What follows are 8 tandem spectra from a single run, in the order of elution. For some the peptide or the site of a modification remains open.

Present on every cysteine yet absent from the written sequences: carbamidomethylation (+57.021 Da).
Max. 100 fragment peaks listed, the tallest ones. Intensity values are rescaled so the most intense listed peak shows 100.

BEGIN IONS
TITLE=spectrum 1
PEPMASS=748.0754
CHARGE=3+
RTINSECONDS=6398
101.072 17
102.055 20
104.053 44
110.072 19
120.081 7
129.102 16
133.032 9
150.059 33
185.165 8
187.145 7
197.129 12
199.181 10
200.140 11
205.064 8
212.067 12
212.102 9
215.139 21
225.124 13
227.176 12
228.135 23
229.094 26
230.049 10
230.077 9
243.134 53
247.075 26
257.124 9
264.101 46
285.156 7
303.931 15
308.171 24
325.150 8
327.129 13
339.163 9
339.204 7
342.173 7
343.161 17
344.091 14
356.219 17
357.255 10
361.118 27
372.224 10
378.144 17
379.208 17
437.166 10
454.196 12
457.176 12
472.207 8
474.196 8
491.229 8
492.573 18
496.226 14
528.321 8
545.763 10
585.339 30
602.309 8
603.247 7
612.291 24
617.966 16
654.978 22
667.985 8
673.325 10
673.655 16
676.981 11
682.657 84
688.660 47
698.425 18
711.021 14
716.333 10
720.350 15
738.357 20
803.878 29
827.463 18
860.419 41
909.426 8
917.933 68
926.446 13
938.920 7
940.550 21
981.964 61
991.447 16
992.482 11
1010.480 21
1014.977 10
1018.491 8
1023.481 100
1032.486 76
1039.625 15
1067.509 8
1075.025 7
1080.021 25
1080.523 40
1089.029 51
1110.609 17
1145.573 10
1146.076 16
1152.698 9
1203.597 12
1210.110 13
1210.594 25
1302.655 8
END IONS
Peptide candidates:
1. KSDFN(deam)GLNNVLVIELGGNPLK, probability 0.35
2. KSDFNGLNN(deam)VLVIELGGNPLK, probability 0.30
3. KSDFNGLN(deam)NVLVIELGGNPLK, probability 0.25
These differ only in where the modification sits.
Taxon: Mus musculus | Observed mass: 2241.204 Da
Fragment annotation (first sequence): 102.055 is immonium E | 120.081 is immonium F | 129.102 is y1-H2O | 357.255 is y3 | 496.226 is b9²⁺ | 528.321 is y5 | 545.763 is b10²⁺ | 585.339 is y6 | 602.309 is b11²⁺ | 698.425 is y7 | 827.463 is y8 | 940.550 is y9 | 991.447 is b9 | 1039.625 is y10 | 1152.698 is y11 | 1203.597 is b11 | 1302.655 is b12

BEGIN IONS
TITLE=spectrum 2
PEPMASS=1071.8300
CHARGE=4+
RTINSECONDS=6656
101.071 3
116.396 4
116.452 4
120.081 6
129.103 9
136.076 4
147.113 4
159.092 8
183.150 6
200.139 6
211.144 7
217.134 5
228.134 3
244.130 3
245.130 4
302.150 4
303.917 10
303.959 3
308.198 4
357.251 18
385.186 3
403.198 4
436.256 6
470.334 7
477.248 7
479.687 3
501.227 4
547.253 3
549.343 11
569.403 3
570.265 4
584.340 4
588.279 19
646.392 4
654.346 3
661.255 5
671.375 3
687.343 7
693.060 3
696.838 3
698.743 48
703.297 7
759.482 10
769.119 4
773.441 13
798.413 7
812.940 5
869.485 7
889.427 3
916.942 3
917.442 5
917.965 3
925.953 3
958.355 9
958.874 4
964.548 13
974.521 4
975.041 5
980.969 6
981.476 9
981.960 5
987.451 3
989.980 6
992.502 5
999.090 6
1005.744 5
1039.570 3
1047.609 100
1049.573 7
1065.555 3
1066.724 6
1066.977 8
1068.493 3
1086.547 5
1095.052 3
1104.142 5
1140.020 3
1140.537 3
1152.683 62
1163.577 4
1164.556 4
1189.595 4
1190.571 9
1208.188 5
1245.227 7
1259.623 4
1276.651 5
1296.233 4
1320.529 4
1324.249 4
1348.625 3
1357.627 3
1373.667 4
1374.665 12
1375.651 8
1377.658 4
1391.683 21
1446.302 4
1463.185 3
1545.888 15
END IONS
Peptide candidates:
1. QVDKLSSSFGNLDPFGTGQPLPPLQIPQQSAQHSIVLPLK isolated at M+2, probability 0.90
Modifications: none | Calculated monoisotopic mass: 4281.2798 Da | Matched intensity: 69% | Taxon: Mus musculus | Observed mass: 4283.291 Da (M+2 peak)
Fragment annotation: 101.071 is a1 | 120.081 is immonium F | 129.103 is y1-H2O | 147.113 is y1 | 183.150 is internal PL-CO | 200.139 is a2 | 211.144 is internal PL | 217.134 is internal PF-CO | 228.134 is b2 | 244.130 is internal DK | 245.130 is internal PF | 302.150 is internal PFG | 308.198 is internal PLP | 357.251 is y3 | 403.198 is internal PFGT | 436.256 is internal QPLP | 470.334 is y4 | 549.343 is internal PPLQI | 569.403 is y5 | 584.340 is b5 | 588.279 is internal PFGTGQ | 646.392 is internal PLPPLQ | 654.346 is b6-NH3 | 671.375 is b6 | 687.343 is b13-H2O²⁺ | 698.743 is y19³⁺ | 773.441 is y14²⁺ | 916.942 is b18-H2O²⁺ | 917.442 is b18-NH3²⁺ | 925.953 is b18²⁺ | 964.548 is y27³⁺ | 980.969 is b19-H2O²⁺ | 981.476 is b19-NH3²⁺ | 989.980 is b19²⁺ | 992.502 is b9 | 999.090 is y18²⁺ | 1047.609 is y19²⁺ | 1086.547 is b21-NH3²⁺ | 1095.052 is b21²⁺ | 1104.142 is y20²⁺ | 1152.683 is y21²⁺ | 1163.577 is b11 | 1208.188 is y22-NH3²⁺ | 1245.227 is y23²⁺ | 1259.623 is b12-NH3 | 1276.651 is b12 | 1324.249 is y25²⁺ | 1373.667 is b13-H2O | 1374.665 is b13-NH3 | 1391.683 is b13 | 1446.302 is y27²⁺ | 1545.888 is y14

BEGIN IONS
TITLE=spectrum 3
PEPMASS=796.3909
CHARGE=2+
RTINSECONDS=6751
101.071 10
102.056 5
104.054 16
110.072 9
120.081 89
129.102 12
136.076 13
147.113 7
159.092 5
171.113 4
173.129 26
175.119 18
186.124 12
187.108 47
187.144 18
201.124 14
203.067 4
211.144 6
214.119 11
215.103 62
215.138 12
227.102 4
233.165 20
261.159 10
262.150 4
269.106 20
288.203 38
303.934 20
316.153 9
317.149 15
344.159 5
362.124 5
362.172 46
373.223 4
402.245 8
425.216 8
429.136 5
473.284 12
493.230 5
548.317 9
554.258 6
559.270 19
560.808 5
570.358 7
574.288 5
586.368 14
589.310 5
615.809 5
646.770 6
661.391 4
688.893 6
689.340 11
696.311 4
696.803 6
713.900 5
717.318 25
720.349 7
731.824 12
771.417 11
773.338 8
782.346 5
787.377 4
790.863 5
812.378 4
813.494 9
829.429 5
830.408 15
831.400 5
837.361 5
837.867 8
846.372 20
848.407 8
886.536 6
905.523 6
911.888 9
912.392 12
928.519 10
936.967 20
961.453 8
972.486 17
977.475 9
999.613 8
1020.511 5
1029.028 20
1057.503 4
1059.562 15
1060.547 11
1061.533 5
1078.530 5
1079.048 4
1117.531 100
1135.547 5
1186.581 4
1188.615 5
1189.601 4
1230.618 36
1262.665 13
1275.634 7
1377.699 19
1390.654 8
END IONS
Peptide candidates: not identified
Observed mass: 1590.767 Da

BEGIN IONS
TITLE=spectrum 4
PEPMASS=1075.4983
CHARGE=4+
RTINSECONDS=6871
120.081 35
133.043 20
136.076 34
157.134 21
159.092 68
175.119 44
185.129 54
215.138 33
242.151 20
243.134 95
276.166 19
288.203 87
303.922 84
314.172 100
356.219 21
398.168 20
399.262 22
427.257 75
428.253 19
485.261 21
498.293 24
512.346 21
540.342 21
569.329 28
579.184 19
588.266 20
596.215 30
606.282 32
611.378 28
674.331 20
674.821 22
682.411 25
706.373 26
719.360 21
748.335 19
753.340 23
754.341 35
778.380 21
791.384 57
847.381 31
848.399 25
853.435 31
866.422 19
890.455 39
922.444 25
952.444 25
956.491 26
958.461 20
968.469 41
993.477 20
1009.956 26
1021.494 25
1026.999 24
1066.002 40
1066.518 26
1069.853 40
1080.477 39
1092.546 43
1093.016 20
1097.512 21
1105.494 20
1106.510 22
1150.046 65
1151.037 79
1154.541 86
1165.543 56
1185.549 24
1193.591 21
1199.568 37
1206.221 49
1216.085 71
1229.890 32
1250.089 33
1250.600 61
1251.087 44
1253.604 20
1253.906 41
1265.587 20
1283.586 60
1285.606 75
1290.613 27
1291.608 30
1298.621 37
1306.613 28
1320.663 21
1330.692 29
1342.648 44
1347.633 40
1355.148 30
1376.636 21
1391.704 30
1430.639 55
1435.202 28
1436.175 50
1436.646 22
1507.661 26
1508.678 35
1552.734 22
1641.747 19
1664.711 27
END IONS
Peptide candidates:
1. GTCNYYANSYSFWLATVDMSDMFNKP(ox)QSETLKAGDLR isolated at M+2, probability 0.75
2. GTCNYYANSYSFWLATVDMSDM(ox)FNKPQSETLKAGDLR isolated at M+2, probability 0.10
These differ only in where the modification sits.
Taxon: Mus musculus | Observed mass: 4297.964 Da (M+2 peak)
Fragment annotation (first sequence): 120.081 is immonium F | 133.043 is immonium C(cam) | 136.076 is immonium Y | 159.092 is immonium W | 175.119 is y1 | 288.203 is y2 | 428.253 is y8-H2O²⁺ | 579.184 is b5-NH3 | 596.215 is b5 | 1026.999 is y18²⁺ | 1092.546 is y19²⁺ | 1150.046 is y20²⁺ | 1199.568 is y21²⁺ | 1250.089 is y22²⁺ | 1250.600 is y22²⁺ 13C | 1285.606 is y23²⁺ | 1330.692 is y12 | 1435.202 is y25²⁺

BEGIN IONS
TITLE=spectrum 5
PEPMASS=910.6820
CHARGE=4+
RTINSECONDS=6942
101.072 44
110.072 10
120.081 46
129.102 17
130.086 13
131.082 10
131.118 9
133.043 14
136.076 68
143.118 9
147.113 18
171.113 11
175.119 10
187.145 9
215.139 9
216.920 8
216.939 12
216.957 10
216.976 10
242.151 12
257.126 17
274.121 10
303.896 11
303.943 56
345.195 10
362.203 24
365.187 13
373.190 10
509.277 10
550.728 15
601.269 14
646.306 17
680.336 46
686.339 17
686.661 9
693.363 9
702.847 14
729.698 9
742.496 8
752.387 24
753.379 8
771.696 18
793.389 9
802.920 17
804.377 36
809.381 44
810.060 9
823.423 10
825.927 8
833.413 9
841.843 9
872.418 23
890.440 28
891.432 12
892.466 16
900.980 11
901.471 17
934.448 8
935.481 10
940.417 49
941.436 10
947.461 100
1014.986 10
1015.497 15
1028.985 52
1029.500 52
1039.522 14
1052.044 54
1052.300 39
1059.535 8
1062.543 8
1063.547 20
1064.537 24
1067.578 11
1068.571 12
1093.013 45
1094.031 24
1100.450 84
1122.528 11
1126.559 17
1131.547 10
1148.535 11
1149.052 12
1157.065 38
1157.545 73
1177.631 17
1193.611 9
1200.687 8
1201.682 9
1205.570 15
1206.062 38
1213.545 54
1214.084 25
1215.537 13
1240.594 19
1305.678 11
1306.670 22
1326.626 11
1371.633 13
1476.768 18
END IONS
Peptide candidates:
1. SASAFHPELVDHIVFENYQQLLCMEGNFSQK isolated at M+1, probability 0.45
2. SASAFHPELVDHIVFENYQQ(deam)LLCMEGNFSQK, probability 0.40
3. SASAFHPELVDHIVFENYQ(deam)QLLCMEGNFSQK, probability 0.10
The 1 Da shift has two readings: isotope or deamidation.
Taxon: Mus musculus | Observed mass: 3638.699 Da (M+1 peak)
Fragment annotation (first sequence): 101.072 is immonium Q | 110.072 is immonium H | 120.081 is immonium F | 129.102 is y1-H2O | 130.086 is y1-NH3 | 131.082 is a2 | 133.043 is immonium C(cam) | 136.076 is immonium Y | 147.113 is y1 | 242.151 is internal QL | 257.126 is internal QQ | 274.121 is internal LC | 362.203 is y3 | 509.277 is y4 | 550.728 is y9²⁺ | 601.269 is b6 | 646.306 is b12²⁺ | 680.336 is y6 | 686.339 is b18³⁺ | 702.847 is b13²⁺ | 752.387 is b14²⁺ | 771.696 is b20³⁺ | 809.381 is y7 | 825.927 is b15²⁺ | 890.440 is b16²⁺ | 940.417 is y8 | 947.461 is b17²⁺ | 1028.985 is b18²⁺ | 1039.522 is b10 | 1093.013 is b19²⁺ | 1100.450 is y9 | 1148.535 is b20-NH3²⁺ | 1157.065 is b20²⁺ | 1213.545 is y10 | 1326.626 is y11

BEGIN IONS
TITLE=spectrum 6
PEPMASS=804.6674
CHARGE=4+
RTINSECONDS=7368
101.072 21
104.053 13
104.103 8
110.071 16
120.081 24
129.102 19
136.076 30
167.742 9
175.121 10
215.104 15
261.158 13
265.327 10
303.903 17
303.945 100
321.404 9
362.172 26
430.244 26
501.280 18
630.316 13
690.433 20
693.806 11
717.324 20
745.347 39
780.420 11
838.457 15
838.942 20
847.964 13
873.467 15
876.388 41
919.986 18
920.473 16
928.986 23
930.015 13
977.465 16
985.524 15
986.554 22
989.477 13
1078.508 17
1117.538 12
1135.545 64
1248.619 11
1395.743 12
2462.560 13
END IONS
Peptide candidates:
1. ISSLHLELSKLDQAASYLQQLMDEAPSAR isolated at M+1, probability 0.90
Modifications: none | Calculated monoisotopic mass: 3213.6340 Da | Matched intensity: 43% | Taxon: Mus musculus | Observed mass: 3214.640 Da (M+1 peak)
Fragment annotation: 101.072 is immonium Q | 104.053 is immonium M | 110.071 is immonium H | 136.076 is immonium Y | 175.121 is y1 | 430.244 is y4 | 501.280 is y5 | 630.316 is y6 | 745.347 is y7 | 780.420 is b7 | 838.457 is b16-H2O²⁺ | 838.942 is b16-NH3²⁺ | 876.388 is y8 | 919.986 is b17-H2O²⁺ | 920.473 is b17-NH3²⁺ | 928.986 is b17²⁺ | 985.524 is b18²⁺ | 989.477 is y9 | 1117.538 is y10

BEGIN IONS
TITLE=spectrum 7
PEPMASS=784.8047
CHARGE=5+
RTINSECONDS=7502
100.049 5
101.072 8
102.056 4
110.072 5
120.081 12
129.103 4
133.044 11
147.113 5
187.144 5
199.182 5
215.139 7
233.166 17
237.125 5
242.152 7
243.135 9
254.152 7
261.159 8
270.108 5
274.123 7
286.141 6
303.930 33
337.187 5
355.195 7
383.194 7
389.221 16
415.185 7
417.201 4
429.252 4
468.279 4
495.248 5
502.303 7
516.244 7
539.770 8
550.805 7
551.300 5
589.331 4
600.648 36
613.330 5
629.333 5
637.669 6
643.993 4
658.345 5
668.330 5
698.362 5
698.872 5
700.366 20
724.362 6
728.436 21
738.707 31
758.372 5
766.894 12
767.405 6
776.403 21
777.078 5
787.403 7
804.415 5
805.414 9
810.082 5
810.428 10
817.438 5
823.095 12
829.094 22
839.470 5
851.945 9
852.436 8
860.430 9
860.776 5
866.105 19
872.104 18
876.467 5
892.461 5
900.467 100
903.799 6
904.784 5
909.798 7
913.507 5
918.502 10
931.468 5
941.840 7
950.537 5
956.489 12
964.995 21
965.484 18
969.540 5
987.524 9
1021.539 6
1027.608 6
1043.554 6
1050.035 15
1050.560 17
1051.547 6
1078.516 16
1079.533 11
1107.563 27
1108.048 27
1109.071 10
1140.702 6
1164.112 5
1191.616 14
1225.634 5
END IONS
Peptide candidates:
1. FLQLSSELCLIEGTIDGLEPGLHGLHVHQYGDLTR isolated at M+2, probability 0.99
Modifications: only the fixed ones | Calculated monoisotopic mass: 3916.9782 Da | Matched intensity: 59% | Taxon: Mus musculus | Observed mass: 3918.987 Da (M+2 peak)
Fragment annotation: 101.072 is immonium Q | 102.056 is immonium E | 110.072 is immonium H | 120.081 is immonium F | 133.044 is immonium C(cam) | 187.144 is internal TI-CO | 215.139 is internal TI | 233.166 is a2 | 242.152 is internal LQ | 243.135 is internal EL | 261.159 is b2 | 274.123 is internal LC | 286.141 is internal IDG | 389.221 is b3 | 415.185 is internal DGLE | 417.201 is internal LSSE | 495.248 is y8²⁺ | 502.303 is b4 | 589.331 is b5 | 600.648 is y16³⁺ | 658.345 is b6-H2O | 698.362 is y12²⁺ | 700.366 is y19³⁺ | 724.362 is y6 | 738.707 is y20³⁺ | 758.372 is y13-NH3²⁺ | 766.894 is y13²⁺ | 776.403 is y21³⁺ | 787.403 is b7-H2O | 805.414 is b7 | 810.082 is y22³⁺ | 829.094 is y23³⁺ | 851.945 is y15²⁺ | 852.436 is y7 | 872.104 is y24³⁺ | 900.467 is y16²⁺ | 909.798 is y25³⁺ | 918.502 is b8 | 956.489 is y17-NH3²⁺ | 964.995 is y17²⁺ | 1021.539 is y18²⁺ | 1050.035 is y19²⁺ | 1078.516 is b9 | 1107.563 is y20²⁺ | 1164.112 is y21²⁺ | 1191.616 is b10

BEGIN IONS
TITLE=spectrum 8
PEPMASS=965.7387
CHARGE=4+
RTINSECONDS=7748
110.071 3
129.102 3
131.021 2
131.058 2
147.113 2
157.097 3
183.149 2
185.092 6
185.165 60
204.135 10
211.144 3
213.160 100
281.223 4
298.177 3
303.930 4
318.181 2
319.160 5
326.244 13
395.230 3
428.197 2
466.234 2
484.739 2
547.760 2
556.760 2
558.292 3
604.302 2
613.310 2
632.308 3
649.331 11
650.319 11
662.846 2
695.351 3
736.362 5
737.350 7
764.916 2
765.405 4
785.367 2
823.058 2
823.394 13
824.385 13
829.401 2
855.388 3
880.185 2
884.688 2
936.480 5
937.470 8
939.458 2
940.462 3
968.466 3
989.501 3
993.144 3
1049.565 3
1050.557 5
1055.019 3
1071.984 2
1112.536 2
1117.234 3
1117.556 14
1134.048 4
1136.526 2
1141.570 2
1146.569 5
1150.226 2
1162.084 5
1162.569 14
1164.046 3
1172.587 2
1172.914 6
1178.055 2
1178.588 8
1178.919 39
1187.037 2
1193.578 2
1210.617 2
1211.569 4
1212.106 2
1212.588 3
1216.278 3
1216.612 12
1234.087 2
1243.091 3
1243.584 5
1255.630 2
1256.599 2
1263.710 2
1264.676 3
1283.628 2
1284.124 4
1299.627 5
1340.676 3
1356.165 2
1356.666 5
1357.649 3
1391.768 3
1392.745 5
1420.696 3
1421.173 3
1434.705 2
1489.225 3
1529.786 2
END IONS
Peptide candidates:
1. LVLPSPLYHCLGSVGGTMVSMMHGATLLLSSPSFN(deam)GK, probability 0.95
Modifications: deamidation on N35 | Calculated monoisotopic mass: 3858.9181 Da | Matched intensity: 71% | Taxon: Mus musculus | Observed mass: 3858.926 Da
Fragment annotation: 110.071 is immonium H | 129.102 is y1-H2O | 147.113 is y1 | 157.097 is internal VG | 183.149 is internal LP-CO | 185.092 is internal PS | 185.165 is a2 | 204.135 is y2 | 211.144 is internal LP | 213.160 is b2 | 298.177 is internal LPS | 319.160 is y3 | 326.244 is b3 | 395.230 is internal LPSP | 466.234 is y4 | 558.292 is internal PSPLY | 632.308 is y6-H2O | 650.319 is y6 | 695.351 is internal PSPLYH | 737.350 is y7 | 765.405 is y15²⁺ | 823.394 is b23³⁺ | 824.385 is y8 | 937.470 is y9 | 989.501 is y19²⁺ | 993.144 is y29³⁺ | 1050.557 is y10 | 1055.019 is y20²⁺ | 1117.556 is y32³⁺ | 1134.048 is y22²⁺ | 1146.569 is y33³⁺ | 1162.569 is y23²⁺ | 1178.919 is y34³⁺ | 1212.106 is y24²⁺ | 1216.612 is y35³⁺ | 1255.630 is y25²⁺ | 1264.676 is y12 | 1284.124 is y26²⁺ | 1340.676 is y27²⁺ | 1392.745 is y14 | 1420.696 is y28²⁺ | 1489.225 is y29²⁺ | 1529.786 is y15

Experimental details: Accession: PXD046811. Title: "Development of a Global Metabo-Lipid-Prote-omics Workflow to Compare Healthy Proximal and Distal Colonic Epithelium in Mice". The material is from Mus musculus. Experimental condition: genotype: wild type; health: healthy. Protein digestion was performed with trypsin. The spectra come from Q Exactive HF-X, and fragmentation was by HCD.